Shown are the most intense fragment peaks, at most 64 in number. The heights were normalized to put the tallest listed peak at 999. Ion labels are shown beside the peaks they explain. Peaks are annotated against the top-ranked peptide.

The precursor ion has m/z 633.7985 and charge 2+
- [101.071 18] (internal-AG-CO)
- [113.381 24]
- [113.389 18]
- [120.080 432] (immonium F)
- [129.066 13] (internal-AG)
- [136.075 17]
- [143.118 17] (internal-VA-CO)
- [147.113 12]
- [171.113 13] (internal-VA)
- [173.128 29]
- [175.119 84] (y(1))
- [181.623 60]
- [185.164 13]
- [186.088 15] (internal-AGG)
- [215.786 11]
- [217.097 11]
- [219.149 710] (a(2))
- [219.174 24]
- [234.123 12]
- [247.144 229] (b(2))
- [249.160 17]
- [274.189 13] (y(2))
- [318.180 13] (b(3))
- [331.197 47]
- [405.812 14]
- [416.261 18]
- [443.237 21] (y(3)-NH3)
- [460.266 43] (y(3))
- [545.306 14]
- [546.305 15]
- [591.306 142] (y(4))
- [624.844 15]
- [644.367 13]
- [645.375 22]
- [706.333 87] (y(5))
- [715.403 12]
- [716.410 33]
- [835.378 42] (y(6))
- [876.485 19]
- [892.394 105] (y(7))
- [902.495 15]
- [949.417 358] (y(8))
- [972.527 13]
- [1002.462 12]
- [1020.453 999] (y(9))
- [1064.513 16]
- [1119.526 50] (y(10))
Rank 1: FVAGGEDMWVR
Posterior probability: 99%
Other possibilities: none in contention
Mods: none | Theoretical neutral mass: 1265.5863 Da | Error: -3.0 ppm | Observed mass: 1265.582 Da

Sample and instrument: The sample derives from Arabidopsis thaliana. Protease for the digest: trypsin. Recorded with HCD fragmentation (instrument: Orbitrap Fusion).